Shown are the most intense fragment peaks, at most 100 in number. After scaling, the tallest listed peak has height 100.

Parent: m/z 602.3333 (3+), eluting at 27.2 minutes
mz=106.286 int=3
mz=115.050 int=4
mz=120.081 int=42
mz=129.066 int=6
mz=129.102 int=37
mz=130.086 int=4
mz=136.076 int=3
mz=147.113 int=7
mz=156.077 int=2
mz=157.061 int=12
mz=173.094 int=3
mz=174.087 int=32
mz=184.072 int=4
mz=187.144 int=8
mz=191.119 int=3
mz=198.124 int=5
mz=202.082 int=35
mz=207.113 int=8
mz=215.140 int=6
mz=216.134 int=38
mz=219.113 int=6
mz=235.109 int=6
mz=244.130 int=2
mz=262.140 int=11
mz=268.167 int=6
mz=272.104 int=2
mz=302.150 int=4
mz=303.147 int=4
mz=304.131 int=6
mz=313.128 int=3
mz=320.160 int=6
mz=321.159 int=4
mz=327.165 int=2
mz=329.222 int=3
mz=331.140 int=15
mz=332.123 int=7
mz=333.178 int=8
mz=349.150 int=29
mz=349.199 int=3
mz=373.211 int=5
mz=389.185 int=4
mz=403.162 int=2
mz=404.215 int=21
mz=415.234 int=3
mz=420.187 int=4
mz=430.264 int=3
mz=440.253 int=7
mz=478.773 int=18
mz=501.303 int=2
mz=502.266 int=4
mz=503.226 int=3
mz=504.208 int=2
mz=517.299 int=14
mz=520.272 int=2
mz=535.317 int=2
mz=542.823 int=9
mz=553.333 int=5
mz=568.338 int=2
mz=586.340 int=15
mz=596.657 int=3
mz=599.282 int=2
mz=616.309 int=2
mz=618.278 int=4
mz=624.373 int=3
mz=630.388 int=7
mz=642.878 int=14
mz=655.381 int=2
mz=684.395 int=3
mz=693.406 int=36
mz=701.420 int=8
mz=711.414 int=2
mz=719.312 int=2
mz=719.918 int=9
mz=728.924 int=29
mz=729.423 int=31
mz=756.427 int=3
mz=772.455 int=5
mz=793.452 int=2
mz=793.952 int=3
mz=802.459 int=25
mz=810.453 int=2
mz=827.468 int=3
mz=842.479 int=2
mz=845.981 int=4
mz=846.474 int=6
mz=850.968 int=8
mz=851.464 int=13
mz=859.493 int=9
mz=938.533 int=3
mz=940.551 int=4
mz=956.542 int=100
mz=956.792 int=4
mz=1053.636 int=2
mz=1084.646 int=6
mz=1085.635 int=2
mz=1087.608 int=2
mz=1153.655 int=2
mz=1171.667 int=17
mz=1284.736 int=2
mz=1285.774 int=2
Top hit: NSFATISKPSAALIAADK
Estimated probability: 0.99
Close rivals: nothing close
Calculated monoisotopic mass: 1803.9731 Da | Cleavages seen: 17 of 17 | Protein's organism: Cellulophaga lytica | Precursor neutral mass: 1803.978 Da
Peak identities:
mz,ion
120.081,immonium F
129.102,y1-18
130.086,y1-17
147.113,y1
173.094,internal AT
174.087,a2
184.072,b2-18
187.144,internal TI-28
191.119,internal FA-28
198.124,internal SK-18
202.082,b2
207.113,internal SF-28
215.140,internal TI
216.134,internal SK
219.113,internal FA
235.109,internal SF
244.130,y2-18
262.140,y2
302.150,internal FAT-18
320.160,internal FAT
321.159,a3
327.165,internal PSAA
331.140,b3-18
332.123,b3-17
333.178,y3
349.150,b3
373.211,internal ATIS
403.162,b4-17
404.215,y4
420.187,b4
430.264,internal TISK
440.253,internal PSAAL
478.773,y10(2+)
503.226,b5-18
504.208,b5-17
517.299,y5
542.823,y11(2+)
553.333,internal PSAALI
586.340,y12(2+)
596.657,precursor-17(3+)
616.309,b6-18
630.388,y6
642.878,y13(2+)
684.395,y7-17
693.406,y14(2+)
701.420,y7
719.918,y15-18(2+)
728.924,y15(2+)
729.423,y15(2+) M+1
772.455,y8
793.452,y16-18(2+)
793.952,y16-17(2+)
802.459,y16(2+)
845.981,y17(2+)
859.493,y9
938.533,y10-18
956.542,y10
1084.646,y11
1153.655,y12-18
1171.667,y12
1284.736,y13

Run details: The study covers Cellulophaga lytica and Pseudosulfitobacter pseudonitzschiae. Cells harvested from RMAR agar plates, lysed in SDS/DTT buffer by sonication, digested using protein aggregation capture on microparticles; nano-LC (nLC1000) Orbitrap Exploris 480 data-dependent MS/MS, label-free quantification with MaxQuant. Proteins were cut into peptides with trypsin. Spectra from Orbitrap Exploris 480, fragmentation method HCD.